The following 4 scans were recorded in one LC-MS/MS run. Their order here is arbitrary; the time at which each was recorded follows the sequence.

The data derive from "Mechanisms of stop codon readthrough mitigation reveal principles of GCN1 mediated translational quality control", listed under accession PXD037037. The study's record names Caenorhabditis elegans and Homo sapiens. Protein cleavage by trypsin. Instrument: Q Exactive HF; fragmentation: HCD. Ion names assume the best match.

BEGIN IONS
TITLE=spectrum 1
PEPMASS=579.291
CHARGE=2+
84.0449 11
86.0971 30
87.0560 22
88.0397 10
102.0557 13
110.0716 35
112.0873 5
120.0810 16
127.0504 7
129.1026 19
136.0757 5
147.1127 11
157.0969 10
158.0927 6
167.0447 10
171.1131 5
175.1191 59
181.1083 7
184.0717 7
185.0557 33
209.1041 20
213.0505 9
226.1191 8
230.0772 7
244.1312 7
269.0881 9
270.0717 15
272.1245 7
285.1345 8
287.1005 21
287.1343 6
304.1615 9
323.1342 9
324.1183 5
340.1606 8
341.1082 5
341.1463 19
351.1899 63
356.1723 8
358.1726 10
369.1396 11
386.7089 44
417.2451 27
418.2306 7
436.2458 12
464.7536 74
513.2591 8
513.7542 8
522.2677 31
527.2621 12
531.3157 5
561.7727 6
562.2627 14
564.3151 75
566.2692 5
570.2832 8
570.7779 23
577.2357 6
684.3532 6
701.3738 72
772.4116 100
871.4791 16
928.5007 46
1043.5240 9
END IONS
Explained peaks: imm(E-H2O) 84.0449, imm(L/I) 86.0971, a1 87.0560, imm(E) 102.0557, imm(H) 110.0716, imm(R-NH3) 112.0873, imm(F) 120.0810, int(GV-CO) 129.1026, int(GV) 157.0969, y1-NH3 158.0927, int(VA) 171.1131, y1 175.1191, int(AH-CO) 181.1083, int(AH) 209.1041, b2-NH3 213.0505, b2 230.0772, b3-H2O 269.0881, b3-NH3 270.0717, int(N[Deamidated]GV) 272.1245, int(HF) 285.1345, b3 287.1005, y2-NH3 287.1343, y2 304.1615, y5²⁺ 351.1899, int(AHF) 356.1723, b4-NH3 369.1396, y6²⁺ 386.7089, y3 417.2451, y7²⁺ 436.2458, y8²⁺ 464.7536, y9-H2O²⁺ 513.2591, y9-NH3²⁺ 513.7542, y9²⁺ 522.2677, int(HFLE) 527.2621, y4 564.3151, parent-H2O²⁺ 570.2832, parent-NH3²⁺ 570.7779, b6-NH3 577.2357, y5-NH3 684.3532, y5 701.3738, y6 772.4116, y7 871.4791, y8 928.5007, y9 1043.5240
Interpretation: NN[Deamidated]GVAHFLER, probability 99%
RT: 75.9 min

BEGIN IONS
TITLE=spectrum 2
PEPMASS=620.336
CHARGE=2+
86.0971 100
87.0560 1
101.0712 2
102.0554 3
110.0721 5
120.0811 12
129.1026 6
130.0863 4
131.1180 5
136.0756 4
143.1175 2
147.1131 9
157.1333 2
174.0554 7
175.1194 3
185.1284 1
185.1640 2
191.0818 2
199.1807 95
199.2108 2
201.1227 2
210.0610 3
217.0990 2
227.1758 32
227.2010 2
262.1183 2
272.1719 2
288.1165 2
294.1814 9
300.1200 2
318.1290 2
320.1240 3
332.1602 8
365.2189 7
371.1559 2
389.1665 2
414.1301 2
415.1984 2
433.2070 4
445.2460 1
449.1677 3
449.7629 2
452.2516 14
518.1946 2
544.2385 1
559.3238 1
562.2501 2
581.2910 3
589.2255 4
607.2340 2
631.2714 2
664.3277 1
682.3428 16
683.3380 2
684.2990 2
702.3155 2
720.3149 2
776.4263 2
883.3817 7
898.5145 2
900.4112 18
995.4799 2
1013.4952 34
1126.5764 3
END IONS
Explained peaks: imm(L/I) 86.0971, imm(E) 102.0554, imm(F) 120.0811, y1-H2O 129.1026, y1-NH3 130.0863, y1 147.1131, a2 199.1807, b2 227.1758, y2 294.1814, int(TES-H2O) 300.1200, int(TES) 318.1290, int(W[Dioxidation]T) 320.1240, int(IW[Dioxidation]) 332.1602, y3 365.2189, int(TESA) 389.1665, int(IW[Dioxidation]T-H2O) 415.1984, int(IW[Dioxidation]T) 433.2070, int(IIW[Dioxidation]) 445.2460, int(W[Dioxidation]TE) 449.1677, y4 452.2516, int(IW[Dioxidation]TE) 562.2501, y5 581.2910, y6-H2O 664.3277, y6 682.3428, y7-NH3 883.3817, y7 900.4112, y8-H2O 995.4799, y8 1013.4952, y9 1126.5764
Interpretation: LIIW[Dioxidation]TESAFK, probability 90%
RT: 125.2 min

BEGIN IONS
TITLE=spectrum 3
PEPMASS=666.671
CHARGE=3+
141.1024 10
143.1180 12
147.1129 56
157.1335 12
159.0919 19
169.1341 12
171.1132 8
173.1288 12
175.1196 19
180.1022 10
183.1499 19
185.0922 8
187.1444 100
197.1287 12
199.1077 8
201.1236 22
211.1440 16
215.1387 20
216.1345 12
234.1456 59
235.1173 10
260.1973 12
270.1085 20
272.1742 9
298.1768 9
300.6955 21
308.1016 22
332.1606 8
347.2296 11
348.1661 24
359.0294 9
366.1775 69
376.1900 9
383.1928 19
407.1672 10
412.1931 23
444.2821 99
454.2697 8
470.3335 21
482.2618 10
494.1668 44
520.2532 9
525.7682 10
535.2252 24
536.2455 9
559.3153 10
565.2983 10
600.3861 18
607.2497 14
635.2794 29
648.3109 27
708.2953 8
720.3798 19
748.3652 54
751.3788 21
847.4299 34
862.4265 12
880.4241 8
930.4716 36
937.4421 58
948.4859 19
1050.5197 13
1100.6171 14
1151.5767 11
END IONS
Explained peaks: int(IG-CO) 143.1180, y1 147.1129, int(IG) 171.1132, int(PL-CO) 183.1499, int(TI-CO) 187.1444, int(TI-H2O) 197.1287, a2 201.1236, int(PL) 211.1440, int(TI) 215.1387, y2-H2O 216.1345, y2 234.1456, int(HP) 235.1173, int(PGD) 270.1085, int(PLS) 298.1768, y5²⁺ 300.6955, int(C[Trioxidation]R) 308.1016, y3 347.2296, b3-H2O 348.1661, b3 366.1775, y6²⁺ 376.1900, int(PGDL) 383.1928, int(HPGD) 407.1672, y4 444.2821, int(PGDLV) 482.2618, int(GEC[Trioxidation]R) 494.1668, b5 520.2532, y9²⁺ 525.7682, y5 600.3861, b6 635.2794, b7 748.3652, y6 751.3788, b8 847.4299, y7 880.4241, b9-H2O 930.4716, y8 937.4421, b9 948.4859, y9 1050.5197, y10 1151.5767
Interpretation: DIHPGDLVTIGEC[Trioxidation]RPLSK, probability 90%
RT: 111.5 min

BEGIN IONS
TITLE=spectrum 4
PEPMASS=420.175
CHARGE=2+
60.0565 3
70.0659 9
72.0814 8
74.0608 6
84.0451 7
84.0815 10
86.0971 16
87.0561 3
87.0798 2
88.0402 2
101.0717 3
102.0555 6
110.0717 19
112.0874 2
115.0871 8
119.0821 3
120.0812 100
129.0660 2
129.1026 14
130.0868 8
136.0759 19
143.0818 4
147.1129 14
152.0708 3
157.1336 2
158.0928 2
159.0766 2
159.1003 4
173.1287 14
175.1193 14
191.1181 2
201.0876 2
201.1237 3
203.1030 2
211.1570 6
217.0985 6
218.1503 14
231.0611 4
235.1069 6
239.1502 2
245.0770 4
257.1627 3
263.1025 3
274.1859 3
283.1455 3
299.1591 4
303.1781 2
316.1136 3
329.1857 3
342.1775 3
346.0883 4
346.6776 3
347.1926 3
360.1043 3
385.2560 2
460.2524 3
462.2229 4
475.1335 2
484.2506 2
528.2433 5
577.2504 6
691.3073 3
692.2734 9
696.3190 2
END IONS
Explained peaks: imm(E-H2O) 84.0451, imm(K-NH3) 84.0815, imm(D) 88.0402, imm(E) 102.0555, imm(F) 120.0812, y1-H2O 129.1026, y1-NH3 130.0868, y1 147.1129, y2-NH3 201.1237, y2 218.1503, a2 235.1069, b2 263.1025, int(DEA) 316.1136, y3-H2O 329.1857, int(DDD) 346.0883, y3 347.1926, int(DDE) 360.1043, y4 462.2229, int(DDDE) 475.1335, y5 577.2504, y6 692.2734
Interpretation: FDDDEAK, probability 99%
RT: 15.6 min